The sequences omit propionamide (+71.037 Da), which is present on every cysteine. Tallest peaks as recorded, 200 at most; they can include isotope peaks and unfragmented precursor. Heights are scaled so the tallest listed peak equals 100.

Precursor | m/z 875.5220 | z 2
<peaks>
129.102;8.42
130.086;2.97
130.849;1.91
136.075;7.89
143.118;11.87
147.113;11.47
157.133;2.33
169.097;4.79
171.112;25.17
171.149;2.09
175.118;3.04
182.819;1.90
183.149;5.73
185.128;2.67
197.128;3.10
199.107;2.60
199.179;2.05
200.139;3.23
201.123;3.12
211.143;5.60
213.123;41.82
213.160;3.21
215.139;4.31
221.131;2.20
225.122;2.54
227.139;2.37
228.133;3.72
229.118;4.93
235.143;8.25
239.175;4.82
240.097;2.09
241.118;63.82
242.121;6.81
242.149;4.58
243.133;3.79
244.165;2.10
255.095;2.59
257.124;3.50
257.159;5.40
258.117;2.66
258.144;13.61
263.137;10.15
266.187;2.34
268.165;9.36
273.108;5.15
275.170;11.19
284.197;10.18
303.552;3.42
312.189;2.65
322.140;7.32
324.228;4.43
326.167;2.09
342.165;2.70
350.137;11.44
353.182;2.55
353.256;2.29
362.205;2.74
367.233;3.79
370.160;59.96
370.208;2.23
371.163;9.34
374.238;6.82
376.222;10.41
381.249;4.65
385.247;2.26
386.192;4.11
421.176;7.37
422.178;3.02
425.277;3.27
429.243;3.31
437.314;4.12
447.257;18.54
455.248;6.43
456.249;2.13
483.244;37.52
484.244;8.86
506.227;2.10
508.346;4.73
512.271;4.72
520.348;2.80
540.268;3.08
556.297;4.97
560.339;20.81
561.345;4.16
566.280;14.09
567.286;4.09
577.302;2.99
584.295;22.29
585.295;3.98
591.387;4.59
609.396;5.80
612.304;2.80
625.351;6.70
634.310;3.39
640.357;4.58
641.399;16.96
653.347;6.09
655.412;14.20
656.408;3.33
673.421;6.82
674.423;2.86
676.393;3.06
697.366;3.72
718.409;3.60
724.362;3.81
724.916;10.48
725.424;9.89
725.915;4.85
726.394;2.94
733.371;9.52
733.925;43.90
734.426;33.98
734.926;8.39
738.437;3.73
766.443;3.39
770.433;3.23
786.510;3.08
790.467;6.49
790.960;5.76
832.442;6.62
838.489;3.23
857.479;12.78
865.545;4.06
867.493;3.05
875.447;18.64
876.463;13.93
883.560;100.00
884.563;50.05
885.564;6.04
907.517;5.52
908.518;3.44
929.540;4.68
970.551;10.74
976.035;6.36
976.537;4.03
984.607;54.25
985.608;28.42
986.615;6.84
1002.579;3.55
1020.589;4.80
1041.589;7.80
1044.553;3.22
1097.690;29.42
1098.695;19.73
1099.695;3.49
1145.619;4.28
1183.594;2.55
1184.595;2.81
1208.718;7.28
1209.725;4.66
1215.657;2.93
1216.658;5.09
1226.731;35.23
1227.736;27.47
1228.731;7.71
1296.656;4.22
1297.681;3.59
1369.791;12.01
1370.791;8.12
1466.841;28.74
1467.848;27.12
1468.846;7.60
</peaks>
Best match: GLLPE[Methyl]ELTPLILATQK (prob. 0.90)
Modified residues: methylation on E5
Chemical formula: C81H140N18O24
Precursor mass error: +0.4 ppm
Matched intensity: 73%
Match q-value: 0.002
From protein: Electron transfer flavoprotein subunit alpha, mitochondrial (ETFA, Q2KJE4)
Taxon: Bos taurus
Precursor neutral mass: 1749.029 Da
Annotation: y8 at 883.560, internal PE[Methyl] at 241.118, internal PE[Methyl]E at 370.160, y9 at 984.607, y8+i at 884.563, y13²⁺ at 733.925, internal PE[Methyl]-CO at 213.123, internal LPE[Methyl]E at 483.244, y11 at 1226.731, y13²⁺+i at 734.426, y10 at 1097.690, y13 at 1466.841, y9+i at 985.608, y11+i at 1227.736, y13+i at 1467.848, b2 at 171.112, internal PE[Methyl]ELT at 584.295, y5 at 560.339, y10+i at 1098.695, y4 at 447.257, y6-H2O at 655.412, y2-NH3 at 258.144, y12 at 1369.791, a2 at 143.118, y1 at 147.113, y2 at 275.170, y13-H2O²⁺ at 724.916, y3 at 376.222, b3 at 284.197, y13-H2O²⁺+i at 725.424, internal PE[Methyl]E+i at 371.163, internal LPE[Methyl]E+i at 484.244, y1-H2O at 129.102, y13²⁺+2i at 734.926, y12+i at 1370.791, y11+2i at 1228.731, y13+2i at 1468.846, y11-H2O at 1208.718, y9+2i at 986.615, y6 at 673.421, internal PE[Methyl]+i at 242.121, a6 at 625.351, y14²⁺ at 790.467, b6 at 653.347, y8+2i at 885.564, internal PLILAT at 609.396, internal LP-CO at 183.149, internal LP at 211.143, y2-H2O at 257.159, internal E[Methyl]E at 273.108, internal PLILA at 508.346, y11-H2O+i at 1209.725, b4 at 381.249, internal LLP at 324.228, internal LT at 215.139, y5+i at 561.345, internal PLIL at 437.314, internal E[Methyl]EL at 386.192, y8-H2O at 865.545, internal PE[Methyl]ELT+i at 585.295, internal EL at 243.133, y10+2i at 1099.695, y4-H2O at 429.243, internal LTPL at 425.277, y15-NH3²⁺ at 838.489, internal LT-H2O at 197.128, y7 at 786.510, y12-H2O²⁺ at 676.393, y1-NH3 at 130.086, y6+i at 674.423, internal LA at 185.128, internal LTP at 312.189, internal TP at 199.107, internal E[Methyl]E-H2O at 255.095, internal EL-H2O at 225.122, b3-H2O at 266.187, internal LA-CO at 157.133, a4 at 353.256

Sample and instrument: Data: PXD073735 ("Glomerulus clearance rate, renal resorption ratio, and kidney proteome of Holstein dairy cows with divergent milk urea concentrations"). Organism of origin: Bos taurus. Experimental condition: strain: German Holstein; material: kidney cortex and medulla; medium: total mixed ration, 15% crude protein. The sample was digested using trypsin. Spectra from Q Exactive HF.